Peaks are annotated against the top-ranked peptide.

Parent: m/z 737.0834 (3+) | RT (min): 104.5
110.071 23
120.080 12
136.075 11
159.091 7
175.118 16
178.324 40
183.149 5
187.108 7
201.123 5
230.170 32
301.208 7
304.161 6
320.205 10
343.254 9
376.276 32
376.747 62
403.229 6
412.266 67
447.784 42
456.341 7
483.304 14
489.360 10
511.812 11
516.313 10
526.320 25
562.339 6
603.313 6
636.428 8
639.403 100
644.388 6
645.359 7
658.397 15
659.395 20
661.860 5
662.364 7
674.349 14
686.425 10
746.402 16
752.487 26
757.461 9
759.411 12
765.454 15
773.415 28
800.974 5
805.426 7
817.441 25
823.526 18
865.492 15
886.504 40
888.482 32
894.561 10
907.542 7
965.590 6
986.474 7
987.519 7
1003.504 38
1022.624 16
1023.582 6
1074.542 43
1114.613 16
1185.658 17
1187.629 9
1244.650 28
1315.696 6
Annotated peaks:
y(1) +R	175.12
y(2) +E	304.16
y(3) +V	403.23
y(4) +I	516.31
y(5) +E	645.36
y(6) +T	746.40
y(7) +A	817.44
y(8) +A	888.48
y(9) +D	1003.50
y(10) +A	1074.54
y(11) +L	1187.63
y(12) +G	1244.65
y(13) +A	1315.70
b(1) +[TMT6plex]-A	301.21
b(4) +PGA	526.32
b(5) +L	639.40
b(6) +L	752.49
b(7) +A	823.53
b(8) +A	894.56
b(9) +A	965.59
b(10) +G	1022.62
y(9)-NH3	986.47
cleaved tag	230.17
Putative peptide: [TMT6plex]-APGALLAAAGLADAATEIVER
Posterior probability: 0.99
Modified residues: a TMT 6/10/11-plex tag on the N-terminus
Elemental formula: C94[13C]4H166N25[15N]O31
Calculated monoisotopic mass: 2208.2317 Da
Precursor mass error: -1.5 ppm
Matched intensity: 43%
Observed mass: 2208.228 Da

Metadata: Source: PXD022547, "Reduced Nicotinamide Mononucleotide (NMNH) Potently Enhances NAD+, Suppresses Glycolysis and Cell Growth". Sample organism: Homo sapiens. Sample conditions: material: cultured cells. The digestion used trypsin. MS instrument: Orbitrap Fusion Lumos | fragmentation: HCD.